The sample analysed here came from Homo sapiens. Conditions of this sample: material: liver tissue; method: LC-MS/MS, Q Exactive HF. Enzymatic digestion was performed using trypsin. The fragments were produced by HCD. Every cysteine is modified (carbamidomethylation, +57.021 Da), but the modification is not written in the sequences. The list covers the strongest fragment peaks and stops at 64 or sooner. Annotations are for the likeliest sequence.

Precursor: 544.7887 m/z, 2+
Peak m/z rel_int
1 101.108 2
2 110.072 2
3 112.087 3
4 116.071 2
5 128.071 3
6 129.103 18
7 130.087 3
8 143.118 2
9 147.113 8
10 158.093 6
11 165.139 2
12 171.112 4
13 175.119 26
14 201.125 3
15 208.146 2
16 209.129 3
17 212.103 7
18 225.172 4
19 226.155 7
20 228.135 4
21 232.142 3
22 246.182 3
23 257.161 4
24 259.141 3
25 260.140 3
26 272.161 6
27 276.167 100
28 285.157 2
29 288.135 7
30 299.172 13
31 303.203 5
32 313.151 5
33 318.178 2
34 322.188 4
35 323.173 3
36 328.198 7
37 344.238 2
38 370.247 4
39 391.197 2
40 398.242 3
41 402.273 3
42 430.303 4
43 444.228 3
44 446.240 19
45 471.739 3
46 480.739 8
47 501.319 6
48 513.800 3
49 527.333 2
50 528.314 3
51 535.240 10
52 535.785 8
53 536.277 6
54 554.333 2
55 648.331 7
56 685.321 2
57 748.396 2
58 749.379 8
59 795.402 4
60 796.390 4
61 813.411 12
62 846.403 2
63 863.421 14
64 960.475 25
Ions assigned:
  175.12 y1
  276.17 y2
  391.20 y3
  648.33 y6
  749.38 y7
  863.42 y8
  960.48 y9
  480.74 y9²⁺
  226.16 b2
  554.33 b5
  813.41 b8
  158.09 y1-NH3
  259.14 y2-NH3
  846.40 y8-NH3
  471.74 y9-H2O²⁺
  208.15 b2-H2O
  209.13 b2-NH3
  322.19 b3-H2O
  323.17 b3-NH3
  795.40 b8-H2O
  796.39 b8-NH3
  101.11 a1
  535.79 precursor-H2O²⁺
  536.28 precursor-NH3²⁺
  143.12 int. LG-CO
  171.11 int. LG
  212.10 int. PN
  272.16 int. TLG
  313.15 int. PNT
  112.09 immonium R-NH3
Top candidate: KPNTLGSN(deam)TR (prob. 99%)
PTMs: deamidation on N8; Calculated monoisotopic mass: 1087.5622 Da; Precursor error: +0.6 ppm; Bonds covered: 8 of 9; Neutral mass: 1087.563 Da; Order taken from the database: G6-S7